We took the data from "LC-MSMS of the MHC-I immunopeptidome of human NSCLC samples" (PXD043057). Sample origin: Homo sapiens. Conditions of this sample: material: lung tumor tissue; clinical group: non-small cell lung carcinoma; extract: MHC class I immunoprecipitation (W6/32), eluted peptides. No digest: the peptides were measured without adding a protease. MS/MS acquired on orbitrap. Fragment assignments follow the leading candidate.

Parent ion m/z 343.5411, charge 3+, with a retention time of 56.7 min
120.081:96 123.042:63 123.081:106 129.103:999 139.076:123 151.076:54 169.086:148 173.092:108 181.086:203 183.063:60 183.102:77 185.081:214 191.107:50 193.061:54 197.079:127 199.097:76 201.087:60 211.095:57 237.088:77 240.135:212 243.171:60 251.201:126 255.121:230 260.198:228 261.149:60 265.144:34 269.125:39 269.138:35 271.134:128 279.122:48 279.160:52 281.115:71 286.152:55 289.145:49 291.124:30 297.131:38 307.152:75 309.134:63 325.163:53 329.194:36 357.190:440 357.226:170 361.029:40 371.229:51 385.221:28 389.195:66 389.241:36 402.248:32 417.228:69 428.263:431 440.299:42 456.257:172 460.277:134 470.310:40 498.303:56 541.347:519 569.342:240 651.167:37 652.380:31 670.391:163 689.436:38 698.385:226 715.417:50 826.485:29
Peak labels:
260.198: y2
389.241: y3
460.277: y4
201.087: b2
357.190: b3
456.257: b4
569.342: b5
243.171: y2-NH3
371.229: y3-H2O
173.092: a2
329.194: a3
428.263: a4
541.347: a5
385.221: ERV internal
440.299: RVLA internal
498.303: ERVL internal
Proposed peptides:
1) AERVLAEKL, probability 0.99
PTMs: none; Formula: C45H81N13O14; Calculated monoisotopic mass: 1027.6026 Da; Precursor mass error: -1.1 ppm; Species: Homo sapiens